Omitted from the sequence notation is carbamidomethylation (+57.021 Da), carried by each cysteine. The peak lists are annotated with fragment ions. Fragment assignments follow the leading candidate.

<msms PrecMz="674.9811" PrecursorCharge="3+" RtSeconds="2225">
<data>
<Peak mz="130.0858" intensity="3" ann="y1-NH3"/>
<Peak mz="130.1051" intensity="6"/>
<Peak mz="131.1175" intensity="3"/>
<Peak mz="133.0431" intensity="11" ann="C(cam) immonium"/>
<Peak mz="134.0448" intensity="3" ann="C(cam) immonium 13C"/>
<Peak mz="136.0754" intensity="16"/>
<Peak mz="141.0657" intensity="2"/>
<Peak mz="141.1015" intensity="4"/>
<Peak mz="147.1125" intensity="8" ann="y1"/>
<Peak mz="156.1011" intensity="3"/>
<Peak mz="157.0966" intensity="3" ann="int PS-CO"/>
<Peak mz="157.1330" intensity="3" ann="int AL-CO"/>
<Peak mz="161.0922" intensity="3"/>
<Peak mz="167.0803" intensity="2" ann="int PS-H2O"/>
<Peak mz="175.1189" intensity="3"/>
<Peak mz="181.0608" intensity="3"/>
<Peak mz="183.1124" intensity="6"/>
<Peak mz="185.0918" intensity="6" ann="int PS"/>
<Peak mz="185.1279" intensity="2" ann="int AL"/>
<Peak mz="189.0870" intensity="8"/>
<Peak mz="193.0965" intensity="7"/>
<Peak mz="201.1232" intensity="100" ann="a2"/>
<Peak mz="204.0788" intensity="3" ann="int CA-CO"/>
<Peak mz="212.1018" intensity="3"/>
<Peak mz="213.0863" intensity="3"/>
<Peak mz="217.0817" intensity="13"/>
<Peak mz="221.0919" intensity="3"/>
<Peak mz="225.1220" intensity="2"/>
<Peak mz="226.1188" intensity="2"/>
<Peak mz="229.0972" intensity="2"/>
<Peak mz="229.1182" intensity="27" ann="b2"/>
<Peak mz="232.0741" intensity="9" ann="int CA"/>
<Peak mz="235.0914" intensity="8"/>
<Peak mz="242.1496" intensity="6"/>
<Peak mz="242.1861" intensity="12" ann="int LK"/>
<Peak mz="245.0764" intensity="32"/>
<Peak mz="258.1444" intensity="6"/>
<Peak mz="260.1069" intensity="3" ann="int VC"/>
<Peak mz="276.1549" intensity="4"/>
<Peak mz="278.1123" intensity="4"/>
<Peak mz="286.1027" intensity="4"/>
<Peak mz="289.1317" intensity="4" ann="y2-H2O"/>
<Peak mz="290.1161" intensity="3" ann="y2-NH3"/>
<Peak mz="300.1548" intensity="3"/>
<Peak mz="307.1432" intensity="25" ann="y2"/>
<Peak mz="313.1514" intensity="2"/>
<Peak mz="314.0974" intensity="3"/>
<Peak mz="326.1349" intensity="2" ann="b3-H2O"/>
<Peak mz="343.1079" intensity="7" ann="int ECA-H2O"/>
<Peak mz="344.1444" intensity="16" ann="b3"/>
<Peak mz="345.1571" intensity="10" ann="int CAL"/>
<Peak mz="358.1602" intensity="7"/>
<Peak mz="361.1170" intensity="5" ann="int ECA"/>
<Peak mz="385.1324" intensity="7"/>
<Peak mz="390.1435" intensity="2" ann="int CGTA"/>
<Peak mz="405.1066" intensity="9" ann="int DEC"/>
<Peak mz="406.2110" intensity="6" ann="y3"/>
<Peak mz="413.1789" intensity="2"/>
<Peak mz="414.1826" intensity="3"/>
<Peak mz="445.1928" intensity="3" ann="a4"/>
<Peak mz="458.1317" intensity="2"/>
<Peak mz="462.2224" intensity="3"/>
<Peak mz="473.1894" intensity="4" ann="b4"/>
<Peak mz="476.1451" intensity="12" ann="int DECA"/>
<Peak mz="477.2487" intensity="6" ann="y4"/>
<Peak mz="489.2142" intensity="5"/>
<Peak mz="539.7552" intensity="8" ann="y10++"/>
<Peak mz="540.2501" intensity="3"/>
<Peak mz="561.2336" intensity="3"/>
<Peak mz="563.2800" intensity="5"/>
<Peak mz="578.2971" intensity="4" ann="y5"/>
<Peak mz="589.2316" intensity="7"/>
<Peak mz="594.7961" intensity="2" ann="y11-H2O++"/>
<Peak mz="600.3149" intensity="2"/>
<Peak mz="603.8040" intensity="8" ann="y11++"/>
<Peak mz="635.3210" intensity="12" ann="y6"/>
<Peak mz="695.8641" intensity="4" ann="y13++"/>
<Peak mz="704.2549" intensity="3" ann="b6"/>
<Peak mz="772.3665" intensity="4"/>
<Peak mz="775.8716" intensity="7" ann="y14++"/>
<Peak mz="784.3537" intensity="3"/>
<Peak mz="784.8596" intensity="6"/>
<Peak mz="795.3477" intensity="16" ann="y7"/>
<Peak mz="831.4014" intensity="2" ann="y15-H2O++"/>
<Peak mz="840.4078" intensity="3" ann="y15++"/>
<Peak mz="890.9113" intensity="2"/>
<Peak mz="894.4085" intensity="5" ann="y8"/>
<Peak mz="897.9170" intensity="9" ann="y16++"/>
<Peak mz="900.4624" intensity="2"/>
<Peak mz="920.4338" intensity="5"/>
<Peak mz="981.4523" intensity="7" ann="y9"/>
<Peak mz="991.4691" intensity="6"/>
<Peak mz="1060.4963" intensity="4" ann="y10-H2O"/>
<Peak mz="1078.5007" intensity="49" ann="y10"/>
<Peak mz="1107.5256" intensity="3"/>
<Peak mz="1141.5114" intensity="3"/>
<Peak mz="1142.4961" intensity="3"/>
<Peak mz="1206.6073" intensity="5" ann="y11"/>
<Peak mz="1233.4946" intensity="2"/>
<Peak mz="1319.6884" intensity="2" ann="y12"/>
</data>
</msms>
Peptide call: DLDECALKPSVCGTAVCK
Conf.: confident
Modified residues: only the fixed ones | Formula: C82H139N23O30S3 | Calculated monoisotopic mass: 2021.9220 Da | Precursor mass error: -0.3 ppm | Explained intensity: 65% | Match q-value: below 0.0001 | Protein match: Vitamin K-dependent protein S (Pros1, Q08761) | Position in protein: 201-218 | Species: Mus musculus | Observed mass: 2021.921 Da | Order taken from the database: D1-L2
Probable co-eluting peptide: DELADEIANSSGK (2+, m/z 674.82): 245.0764 [b2], 358.1602 [b3], 563.2800 [y6], 920.4338 [y9], 991.4691 [y10]

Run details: Sample species: Mus musculus. Proteolysis: trypsin. Instrument: Q Exactive, HCD.